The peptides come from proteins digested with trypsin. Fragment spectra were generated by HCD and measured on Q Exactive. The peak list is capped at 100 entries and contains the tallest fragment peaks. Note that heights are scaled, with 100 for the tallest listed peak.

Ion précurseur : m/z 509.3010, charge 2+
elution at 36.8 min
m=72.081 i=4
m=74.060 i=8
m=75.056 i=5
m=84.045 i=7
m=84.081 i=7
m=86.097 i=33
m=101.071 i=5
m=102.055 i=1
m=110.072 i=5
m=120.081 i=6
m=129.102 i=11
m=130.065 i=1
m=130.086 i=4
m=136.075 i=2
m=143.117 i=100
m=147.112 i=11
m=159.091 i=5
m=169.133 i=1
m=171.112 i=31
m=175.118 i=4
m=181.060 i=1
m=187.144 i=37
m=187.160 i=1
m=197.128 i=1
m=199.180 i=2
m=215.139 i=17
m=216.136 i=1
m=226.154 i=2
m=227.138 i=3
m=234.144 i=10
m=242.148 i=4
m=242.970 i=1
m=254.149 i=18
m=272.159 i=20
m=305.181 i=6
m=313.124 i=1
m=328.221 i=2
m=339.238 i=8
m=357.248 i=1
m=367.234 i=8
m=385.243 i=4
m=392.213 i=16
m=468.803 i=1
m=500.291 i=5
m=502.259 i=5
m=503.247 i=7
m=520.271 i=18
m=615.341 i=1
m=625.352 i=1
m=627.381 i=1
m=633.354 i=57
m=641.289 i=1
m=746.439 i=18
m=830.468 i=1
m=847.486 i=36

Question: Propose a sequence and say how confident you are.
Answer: GITLLQSASK
ID confidence: very strong

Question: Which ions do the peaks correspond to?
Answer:
- 74.060: immonium T
- 84.045: immonium Q-NH3
- 84.081: immonium K-NH3
- 86.097: immonium L/I
- 101.071: immonium Q
- 129.102: y1-H2O
- 130.086: y1-NH3
- 143.117: a2
- 147.112: y1
- 171.112: b2
- 187.144: internal IT-CO
- 197.128: internal IT-H2O
- 215.139: internal IT
- 216.136: y2-H2O
- 234.144: y2
- 242.148: internal LQ
- 254.149: b3-H2O
- 272.159: b3
- 305.181: y3
- 328.221: internal ITL
- 357.248: a4
- 367.234: b4-H2O
- 385.243: b4
- 392.213: y4
- 500.291: p-H2O++
- 502.259: y5-H2O
- 503.247: y5-NH3
- 520.271: y5
- 615.341: y6-H2O
- 633.354: y6
- 746.439: y7
- 847.486: y8

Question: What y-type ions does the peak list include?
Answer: y1, y2, y3, y4, y5, y6, y7 and y8.

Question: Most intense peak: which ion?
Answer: The m/z 143.117 peak is a2, meaning the first 2 residues (GI), charge 1+, minus CO.

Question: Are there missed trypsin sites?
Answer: Missed cleavages: none.

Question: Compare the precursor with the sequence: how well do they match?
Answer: Compared with the calculated m/z (509.3006), the error amounts to +0.8 ppm.